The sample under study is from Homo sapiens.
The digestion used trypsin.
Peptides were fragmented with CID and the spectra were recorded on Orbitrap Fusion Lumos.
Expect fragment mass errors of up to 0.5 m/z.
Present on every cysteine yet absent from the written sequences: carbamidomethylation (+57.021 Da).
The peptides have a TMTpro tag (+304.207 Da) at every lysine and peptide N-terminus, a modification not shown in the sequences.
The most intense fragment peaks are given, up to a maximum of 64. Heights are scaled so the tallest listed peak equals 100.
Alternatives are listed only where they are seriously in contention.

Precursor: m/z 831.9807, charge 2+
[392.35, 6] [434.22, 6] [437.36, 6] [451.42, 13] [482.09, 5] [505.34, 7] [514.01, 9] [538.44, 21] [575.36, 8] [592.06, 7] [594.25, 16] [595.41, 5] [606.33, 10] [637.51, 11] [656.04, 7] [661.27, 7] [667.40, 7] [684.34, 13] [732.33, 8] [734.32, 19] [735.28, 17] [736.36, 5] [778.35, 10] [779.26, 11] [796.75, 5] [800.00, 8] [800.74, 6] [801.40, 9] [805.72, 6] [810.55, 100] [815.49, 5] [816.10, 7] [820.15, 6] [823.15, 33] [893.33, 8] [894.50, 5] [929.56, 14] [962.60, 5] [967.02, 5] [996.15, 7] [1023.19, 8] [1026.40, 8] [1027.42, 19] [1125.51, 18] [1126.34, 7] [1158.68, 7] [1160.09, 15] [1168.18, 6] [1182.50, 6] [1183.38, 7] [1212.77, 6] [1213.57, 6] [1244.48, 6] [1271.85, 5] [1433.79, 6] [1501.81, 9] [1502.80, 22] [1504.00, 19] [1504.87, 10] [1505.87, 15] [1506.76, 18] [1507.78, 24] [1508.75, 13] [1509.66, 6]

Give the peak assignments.
451.42 y1 +K
538.44 y2 +S
667.40 y3 +E
929.56 y5 +VY
1158.68 y7 +TQ
1271.85 y8 +L
392.35 b1 +S
505.34 b2 +L
606.33 b3 +T
734.32 b4 +Q
1125.51 b7 +VYE
1212.77 b8 +S
434.22 y1-NH3
815.49 b5-H2O
823.15 parent-H2O++
1126.34 b7 13C

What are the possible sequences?
SLTQVYESK
ID confidence: very strong